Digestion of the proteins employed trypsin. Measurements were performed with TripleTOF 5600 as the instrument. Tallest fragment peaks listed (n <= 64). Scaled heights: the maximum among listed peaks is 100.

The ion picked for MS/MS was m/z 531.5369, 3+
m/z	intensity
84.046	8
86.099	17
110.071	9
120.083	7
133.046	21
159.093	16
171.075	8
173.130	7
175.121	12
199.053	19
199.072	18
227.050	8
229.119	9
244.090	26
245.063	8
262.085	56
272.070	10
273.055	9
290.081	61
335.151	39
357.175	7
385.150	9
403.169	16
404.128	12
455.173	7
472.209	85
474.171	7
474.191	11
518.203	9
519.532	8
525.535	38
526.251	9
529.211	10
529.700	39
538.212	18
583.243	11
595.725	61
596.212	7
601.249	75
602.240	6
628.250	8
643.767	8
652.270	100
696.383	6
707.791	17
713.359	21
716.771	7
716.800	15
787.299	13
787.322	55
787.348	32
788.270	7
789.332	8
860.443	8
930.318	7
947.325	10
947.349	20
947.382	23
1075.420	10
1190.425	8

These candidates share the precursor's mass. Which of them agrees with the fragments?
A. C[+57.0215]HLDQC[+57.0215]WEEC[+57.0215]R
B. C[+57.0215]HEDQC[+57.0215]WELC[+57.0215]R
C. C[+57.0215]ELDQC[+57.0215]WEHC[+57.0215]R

It is C, C[+57.0215]ELDQC[+57.0215]WEHC[+57.0215]R. For the b and y ions, the match counts are 3 for A, 3 for B and 15 for C.

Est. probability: 0.99
Labelled peaks: 175.121 [y_1]; 335.151 [y_2]; 472.209 [y_3]; 601.249 [y_4]; 787.322 [y_5]; 947.349 [y_6]; 474.191 [y_6++]; 1075.420 [y_7]; 538.212 [y_7++]; 1190.425 [y_8]; 595.725 [y_8++]; 652.270 [y_9++]; 716.800 [y_10++]; 290.081 [b_2]; 403.169 [b_3]; 455.173 [y_3-NH3]; 583.243 [y_4-H2O]; 930.318 [y_6-NH3]; 529.211 [y_7-H2O++]; 529.700 [y_7-NH3++]; 643.767 [y_9-NH3++]; 707.791 [y_10-H2O++]; 272.070 [b_2-H2O]; 385.150 [b_3-H2O]; 628.250 [b_5-H2O]; 788.270 [b_6-H2O]; 262.085 [a_2]; 525.535 [prec-H2O+++]; 229.119 [int. LD]; 357.175 [int. LDQ]; 84.046 [E-H2O immonium]; 86.099 [L/I immonium]; 110.071 [H immonium]; 159.093 [W immonium]